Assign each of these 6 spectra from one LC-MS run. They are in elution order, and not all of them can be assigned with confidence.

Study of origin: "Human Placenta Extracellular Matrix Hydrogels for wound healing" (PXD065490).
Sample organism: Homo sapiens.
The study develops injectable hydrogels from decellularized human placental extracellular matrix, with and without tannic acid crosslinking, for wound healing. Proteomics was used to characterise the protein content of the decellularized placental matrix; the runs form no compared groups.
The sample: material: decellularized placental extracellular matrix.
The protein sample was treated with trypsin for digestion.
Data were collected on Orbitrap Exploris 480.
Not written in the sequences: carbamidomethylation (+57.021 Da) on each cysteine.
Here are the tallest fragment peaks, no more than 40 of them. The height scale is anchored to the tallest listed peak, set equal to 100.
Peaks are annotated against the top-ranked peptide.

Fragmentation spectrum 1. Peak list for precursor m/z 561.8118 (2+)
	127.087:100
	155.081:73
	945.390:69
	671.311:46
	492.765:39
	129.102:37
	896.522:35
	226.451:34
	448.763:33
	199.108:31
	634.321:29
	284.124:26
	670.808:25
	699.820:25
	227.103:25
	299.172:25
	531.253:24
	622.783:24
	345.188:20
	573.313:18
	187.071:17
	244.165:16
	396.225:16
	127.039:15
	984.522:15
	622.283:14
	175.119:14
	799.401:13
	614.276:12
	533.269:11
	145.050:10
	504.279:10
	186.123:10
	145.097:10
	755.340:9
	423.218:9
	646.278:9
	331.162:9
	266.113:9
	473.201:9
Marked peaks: 244.165 [y2 +PK], 896.522 [y9], 448.763 [y9 2+], 227.103 [b2 +PE], 129.102 [y1-H2O], 504.279 [y10-H2O 2+], 199.108 [a2]
Putative peptide: PEPTKSAPAPK (prob. 60%)

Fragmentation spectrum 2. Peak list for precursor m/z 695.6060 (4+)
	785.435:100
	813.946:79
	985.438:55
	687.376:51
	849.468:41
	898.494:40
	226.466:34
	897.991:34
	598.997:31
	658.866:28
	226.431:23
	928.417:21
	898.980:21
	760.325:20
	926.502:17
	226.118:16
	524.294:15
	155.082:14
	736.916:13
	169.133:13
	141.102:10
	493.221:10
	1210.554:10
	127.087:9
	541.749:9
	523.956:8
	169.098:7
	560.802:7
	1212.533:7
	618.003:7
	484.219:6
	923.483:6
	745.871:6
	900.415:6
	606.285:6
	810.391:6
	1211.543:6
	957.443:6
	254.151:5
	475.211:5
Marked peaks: 560.802 [y12 2+], 658.866 [y14 2+ +PV], 687.376 [y15 2+ +G], 736.916 [y16 2+ +V], 785.435 [y17 2+ +P], 523.956 [y17 3+], 813.946 [y18 2+ +G], 849.468 [y19 2+ +A], 897.991 [y20 2+ +P], 598.997 [y20 3+], 926.502 [y21 2+ +G], 618.003 [y21 3+], 760.325 [b8], 928.417 [b10 +PA], 985.438 [b11 +G], 493.221 [b11 2+], 541.749 [b12 2+ +P], 1210.554 [b14 +AG], 484.219 [b11-H2O 2+], 900.415 [a10], 957.443 [a11], 127.087 [GP-CO internal], 141.102 [PA-CO internal], 155.082 [GP internal], 169.098 [PA internal], 226.118 [PQ internal], 254.151 [GPV internal], 524.294 [y17 3+ isotope], 898.494 [y20 2+ isotope]
Putative peptide: SGDRGETGPAGPAGPVGPVGARGPAGPQGPR (prob. 90%)
Mods: none
Calculated mass: 2778.3910 Da
Share of listed intensity explained: 84%
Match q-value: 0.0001
Organism: Homo sapiens

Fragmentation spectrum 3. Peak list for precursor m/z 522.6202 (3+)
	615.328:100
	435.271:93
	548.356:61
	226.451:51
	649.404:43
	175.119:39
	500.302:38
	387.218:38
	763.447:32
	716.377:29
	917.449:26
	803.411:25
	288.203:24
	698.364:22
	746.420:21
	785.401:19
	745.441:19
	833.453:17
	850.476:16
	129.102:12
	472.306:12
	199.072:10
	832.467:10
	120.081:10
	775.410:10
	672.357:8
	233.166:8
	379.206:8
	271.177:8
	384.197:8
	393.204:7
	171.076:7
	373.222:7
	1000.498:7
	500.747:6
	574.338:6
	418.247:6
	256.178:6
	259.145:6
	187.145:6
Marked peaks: 175.119 [y1 +R], 288.203 [y2 +L], 435.271 [y3 +F], 548.356 [y4 +L], 649.404 [y5 +T], 763.447 [y6 +N], 850.476 [y7 +S], 256.178 [b2 +RV], 387.218 [b3 +M], 500.302 [b4 +L], 615.328 [b5 +D], 716.377 [b6 +T], 803.411 [b7 +S], 917.449 [b8 +N], 271.177 [y2-NH3], 418.247 [y3-NH3], 745.441 [y6-H2O], 746.420 [y6-NH3], 373.222 [y6-H2O 2+], 832.467 [y7-H2O], 833.453 [y7-NH3], 120.081 [b2-NH3 2+], 698.364 [b6-H2O], 785.401 [b7-H2O], 393.204 [b7-H2O 2+], 500.747 [b9-H2O 2+], 472.306 [a4], 775.410 [a7]
Putative peptide: RVMLDTSNTLFLR (prob. 99%)
Mods: none
Calculated mass: 1564.8395 Da
Share of listed intensity explained: 84%
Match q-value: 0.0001
Organism: Homo sapiens

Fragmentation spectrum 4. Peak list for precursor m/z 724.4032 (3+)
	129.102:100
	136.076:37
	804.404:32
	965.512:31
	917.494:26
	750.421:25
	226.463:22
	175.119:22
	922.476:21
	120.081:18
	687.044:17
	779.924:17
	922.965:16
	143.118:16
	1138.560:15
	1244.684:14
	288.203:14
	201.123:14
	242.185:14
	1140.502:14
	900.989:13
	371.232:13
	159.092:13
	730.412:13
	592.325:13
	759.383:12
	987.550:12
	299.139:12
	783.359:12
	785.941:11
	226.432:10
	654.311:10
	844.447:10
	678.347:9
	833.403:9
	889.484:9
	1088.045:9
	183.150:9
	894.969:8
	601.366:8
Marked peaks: 175.119 [y1 +R], 288.203 [y2 +L], 601.366 [y5 +AIE], 730.412 [y6 +E], 987.550 [y8 +EK], 1244.684 [y11 +SGL], 779.924 [y14 2+ +SQV], 844.447 [y15 2+ +E], 900.989 [y16 2+ +L], 965.512 [y17 2+ +E], 242.185 [b2 +LK], 371.232 [b3 +E]
Putative peptide: LKELESQVSGLEKEAIELR (prob. 99%)
Mods: none
Calculated mass: 2170.1845 Da
Share of listed intensity explained: 26%
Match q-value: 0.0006
Organism: Homo sapiens

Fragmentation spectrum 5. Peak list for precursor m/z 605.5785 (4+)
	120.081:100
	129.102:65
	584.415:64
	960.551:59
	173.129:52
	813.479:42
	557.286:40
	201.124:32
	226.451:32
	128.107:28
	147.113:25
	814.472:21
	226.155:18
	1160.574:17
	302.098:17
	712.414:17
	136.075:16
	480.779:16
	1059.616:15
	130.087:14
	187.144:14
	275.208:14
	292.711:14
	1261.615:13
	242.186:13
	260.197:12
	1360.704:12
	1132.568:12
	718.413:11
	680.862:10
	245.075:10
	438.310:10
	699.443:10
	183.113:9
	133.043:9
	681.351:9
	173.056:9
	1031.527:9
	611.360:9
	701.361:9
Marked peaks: 147.113 [y1 +K], 260.197 [y2 +L], 584.415 [y5 +PKV], 292.711 [y5 2+], 699.443 [y6 +D], 813.479 [y7 +N], 960.551 [y8 +F], 480.779 [y8 2+], 1059.616 [y9 +V], 680.862 [y12 2+ +GDE], 201.124 [b2 +VT], 1360.704 [b12], 129.102 [y1-H2O], 130.087 [y1-NH3], 242.186 [y2-H2O], 183.113 [b2-H2O], 173.129 [a2], 173.056 [GD internal], 226.155 [PK internal], 245.075 [DE internal], 302.098 [GDE internal], 438.310 [PKVL internal], 120.081 [immonium F]
Putative peptide: VTLNRLNTFGDEVFNDPKVLK (prob. 90%)
Mods: none
Calculated mass: 2418.2907 Da
Share of listed intensity explained: 69%
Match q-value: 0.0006
Organism: Homo sapiens

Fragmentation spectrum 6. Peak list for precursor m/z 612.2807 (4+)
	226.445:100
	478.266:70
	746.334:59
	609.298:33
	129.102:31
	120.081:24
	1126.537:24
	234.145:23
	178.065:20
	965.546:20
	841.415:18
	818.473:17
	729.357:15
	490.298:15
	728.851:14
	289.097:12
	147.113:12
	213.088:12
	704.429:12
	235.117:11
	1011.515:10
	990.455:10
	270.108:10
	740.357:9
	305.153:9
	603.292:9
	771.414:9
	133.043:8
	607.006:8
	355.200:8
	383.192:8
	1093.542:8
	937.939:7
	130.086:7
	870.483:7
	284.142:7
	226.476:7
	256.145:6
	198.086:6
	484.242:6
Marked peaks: 609.298 [y5], 305.153 [y5 2+], 1093.542 [y9], 728.851 [y12 2+ +PHE], 937.939 [y16 2+], 289.097 [b2 +CQ], 133.043 [a1], 120.081 [immonium F], 729.357 [y12 2+ isotope]
Putative peptide: CQPWSSMIPHEHSFLPSSYR (prob. 90%)
Mods: only the fixed ones
Calculated mass: 2445.0994 Da
Share of listed intensity explained: 19%
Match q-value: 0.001
Organism: Homo sapiens
Likely also present: RKGTDVNVFNTILTTR [z=3] - 490.298 [y4], 704.429 [y6], 771.414 [b7], 818.473 [y7], 870.483 [b8], 965.546 [y8]